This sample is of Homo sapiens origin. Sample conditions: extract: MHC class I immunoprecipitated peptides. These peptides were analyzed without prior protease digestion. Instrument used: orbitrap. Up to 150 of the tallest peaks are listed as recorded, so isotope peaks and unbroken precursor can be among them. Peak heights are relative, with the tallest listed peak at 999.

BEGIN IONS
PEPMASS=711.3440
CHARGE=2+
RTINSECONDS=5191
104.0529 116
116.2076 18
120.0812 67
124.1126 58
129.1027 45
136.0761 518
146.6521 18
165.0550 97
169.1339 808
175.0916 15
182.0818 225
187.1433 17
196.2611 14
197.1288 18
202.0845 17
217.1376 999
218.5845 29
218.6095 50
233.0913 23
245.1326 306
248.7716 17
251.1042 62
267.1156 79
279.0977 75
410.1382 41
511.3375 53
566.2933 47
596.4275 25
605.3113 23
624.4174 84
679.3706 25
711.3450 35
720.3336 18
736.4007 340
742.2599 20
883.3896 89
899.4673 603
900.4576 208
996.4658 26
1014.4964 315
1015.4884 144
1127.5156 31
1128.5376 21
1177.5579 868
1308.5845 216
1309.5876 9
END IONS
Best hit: IMYDYGLRDLY
Confidence: confident
PTMs: none | Elemental formula: C66H96N14O19S | Calculated mass: 1420.6697 Da | Precursor error: +2.6 ppm | Bonds covered: 9 of 10 | Source protein: Rab GTPase-activating protein 1-like (RABGAP1L, Q5R372) | Protein positions: 646-656 | Neutral mass: 1420.673 Da | Order taken from the database: R8-D9
Identified fragments: 104.0529 (imm(M)) | 136.0761 (imm(Y)) | 182.0818 (y1) | 217.1376 (a2) | 245.1326 (b2) | 251.1042 (int. YD-CO) | 279.0977 (int. YD) | 410.1382 (int. MYD) | 566.2933 (y4) | 679.3706 (y5) | 711.3450 (parent²⁺) | 736.4007 (y6) | 899.4673 (y7) | 996.4658 (y8-H2O) | 1014.4964 (y8) | 1127.5156 (b9) | 1177.5579 (y9) | 1308.5845 (y10) | 1309.5876 (y10 M+1)